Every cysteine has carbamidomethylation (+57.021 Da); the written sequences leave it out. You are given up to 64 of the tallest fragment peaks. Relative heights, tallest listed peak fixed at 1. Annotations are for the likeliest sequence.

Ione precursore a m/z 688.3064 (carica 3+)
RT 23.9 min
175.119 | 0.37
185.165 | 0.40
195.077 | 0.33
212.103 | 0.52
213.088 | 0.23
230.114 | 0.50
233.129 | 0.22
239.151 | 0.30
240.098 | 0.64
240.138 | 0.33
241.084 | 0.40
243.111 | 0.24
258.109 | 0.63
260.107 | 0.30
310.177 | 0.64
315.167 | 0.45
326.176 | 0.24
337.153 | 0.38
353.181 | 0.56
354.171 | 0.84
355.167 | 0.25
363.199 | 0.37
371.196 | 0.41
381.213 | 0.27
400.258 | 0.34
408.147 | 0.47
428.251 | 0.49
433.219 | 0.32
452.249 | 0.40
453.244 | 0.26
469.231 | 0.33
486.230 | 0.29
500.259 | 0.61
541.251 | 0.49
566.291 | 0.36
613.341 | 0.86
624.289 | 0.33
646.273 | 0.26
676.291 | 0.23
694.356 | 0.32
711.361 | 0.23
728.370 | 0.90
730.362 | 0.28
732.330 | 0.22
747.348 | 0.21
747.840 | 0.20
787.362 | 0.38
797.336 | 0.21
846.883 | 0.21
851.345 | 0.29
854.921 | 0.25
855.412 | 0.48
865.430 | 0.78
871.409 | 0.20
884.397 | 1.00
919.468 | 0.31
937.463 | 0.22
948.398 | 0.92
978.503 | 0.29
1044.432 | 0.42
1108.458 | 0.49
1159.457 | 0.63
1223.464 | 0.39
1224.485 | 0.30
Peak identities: 310.177 = y2; 381.213 = y3; 541.251 = y4; 851.345 = y6; 948.398 = y7; 1223.464 = y9; 676.291 = y10^2; 797.336 = y12^2; 846.883 = y13^2; 258.109 = b2; 371.196 = b3; 624.289 = y5-CH4SO; 884.397 = y7-CH4SO; 1044.432 = y8-CH4SO; 1159.457 = y9-CH4SO; 240.098 = b2-H2O; 241.084 = b2-NH3; 353.181 = b3-H2O; 354.171 = b3-NH3; 452.249 = b4-H2O; 453.244 = b4-NH3; 566.291 = b5-H2O; 694.356 = b6-H2O; 937.463 = b8-H2O; 469.231 = b8-H2O^2; 230.114 = a2; 486.230 = internal NQKD
Match: QELVNQKDCPYM(+15.99)CAYK [0.99]
Elemental formula: C87H135N23O29S3; Monoisotopic mass: 2061.8958 Da; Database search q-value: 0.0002; Stretches of unproven order: Q1-E2, N5-Q6, D8-C9, Y11-M12, Y15-K16

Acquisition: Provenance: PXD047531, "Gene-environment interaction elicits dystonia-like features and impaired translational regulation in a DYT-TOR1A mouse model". The sample was taken from Mus musculus. Conditions of this sample: material: cerebral cortex; treatment: naive (no nerve injury); fraction: 5. Digestion: trypsin. Acquired on Orbitrap Fusion with HCD.